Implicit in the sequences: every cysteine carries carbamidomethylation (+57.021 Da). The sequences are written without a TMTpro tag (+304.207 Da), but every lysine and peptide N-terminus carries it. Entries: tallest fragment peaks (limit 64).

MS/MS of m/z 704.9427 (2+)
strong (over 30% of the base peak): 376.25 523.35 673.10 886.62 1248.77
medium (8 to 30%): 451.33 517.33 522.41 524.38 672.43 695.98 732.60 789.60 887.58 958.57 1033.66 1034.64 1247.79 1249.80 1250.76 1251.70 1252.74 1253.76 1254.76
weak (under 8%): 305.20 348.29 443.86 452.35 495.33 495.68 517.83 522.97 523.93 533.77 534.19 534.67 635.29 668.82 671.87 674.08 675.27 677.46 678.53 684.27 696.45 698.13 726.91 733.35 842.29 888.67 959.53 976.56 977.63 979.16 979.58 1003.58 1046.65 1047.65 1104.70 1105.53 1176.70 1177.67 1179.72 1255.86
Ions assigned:
451.33: y1
522.41: y2
732.60: y4
789.60: y5
886.62: y6
1033.66: y7
517.33: y7^2+
376.25: b1
523.35: b2
677.46: b4
887.58: b6
958.57: b7
348.29: a1
495.33: a2
695.98: p-H2O^2+
452.35: y1 iso1
678.53: b4 iso1
888.67: b6 iso1
959.53: b7 iso1
1034.64: y7 iso1
Assignment: AFPGPLAK (0.99)
Mods: only the fixed ones
Elemental formula: C55[13C]14H111N11[15N]4O15
Mass error: -1.9 ppm
Intensity explained: 53%
Bonds covered: 6 of 7
Source protein: Protein transport protein Sec16A (SEC16A, O15027)
Protein positions: 1496-1503
Taxon: Homo sapiens
Measured neutral mass: 1407.871 Da

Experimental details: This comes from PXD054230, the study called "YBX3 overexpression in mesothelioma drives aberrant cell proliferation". The sample was taken from Homo sapiens. Sample conditions: material: cultured cells; mixed conditions: mesothelioma patient-derived cell lines 7T, 8T, 13T and healthy primary control cells. Peptides were produced with trypsin as the protease. Tandem mass spectra were obtained on Orbitrap Fusion Lumos by means of CID fragmentation. The fragment scans are low resolution (about ±0.5 m/z).